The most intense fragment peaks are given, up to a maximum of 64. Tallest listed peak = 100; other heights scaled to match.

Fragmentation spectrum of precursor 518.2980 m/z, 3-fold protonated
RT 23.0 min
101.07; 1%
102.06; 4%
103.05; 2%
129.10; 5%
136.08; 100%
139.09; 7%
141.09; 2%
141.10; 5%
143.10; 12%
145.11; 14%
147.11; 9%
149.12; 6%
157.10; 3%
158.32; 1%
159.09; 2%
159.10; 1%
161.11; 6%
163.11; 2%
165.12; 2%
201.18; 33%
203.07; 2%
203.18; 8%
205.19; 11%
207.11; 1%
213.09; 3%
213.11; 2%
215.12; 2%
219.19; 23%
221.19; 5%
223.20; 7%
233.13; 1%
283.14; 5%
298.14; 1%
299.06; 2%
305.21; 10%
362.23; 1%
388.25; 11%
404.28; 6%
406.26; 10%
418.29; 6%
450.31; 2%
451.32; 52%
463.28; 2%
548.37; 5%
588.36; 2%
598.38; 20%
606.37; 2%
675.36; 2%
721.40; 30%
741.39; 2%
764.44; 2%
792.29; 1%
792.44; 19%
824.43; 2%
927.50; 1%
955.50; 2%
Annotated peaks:
- 451.32: y1 +K(itraq8)
- 598.38: y2 +F
- 406.26: b1 +(itraq8)-T
- 606.37: b3 +LS
- 721.40: b4 +D
- 792.44: b5 +A
- 955.50: b6 +Y
- 588.36: b3-18
- 764.44: a5
- 203.07: SD internal
- 136.08: imm(Y)
- 305.21: whole tag
Top candidate: (itraq8)-TLSDAYFK(itraq8) (prob. 0.99)
Modifications: an iTRAQ 8-plex tag on the N-terminus and an iTRAQ 8-plex tag on K8; Elemental formula: C58[13C]14H113N15[15N]2O20; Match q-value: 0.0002; Observed mass: 1551.872 Da

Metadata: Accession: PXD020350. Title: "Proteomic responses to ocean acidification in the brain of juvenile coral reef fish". The sample is from Acanthochromis polyacanthus. Experimental condition: material: whole brain; time: juvenile, 5 weeks old; extract: protein, tryptic peptides, SCX fractionated; mixed channels: control and elevated CO2 (short-term, long-term, inter-generational) for sensitive and tolerant parental phenotypes. Digestion was done with trypsin. Mass spectrometer used: Q Exactive HF.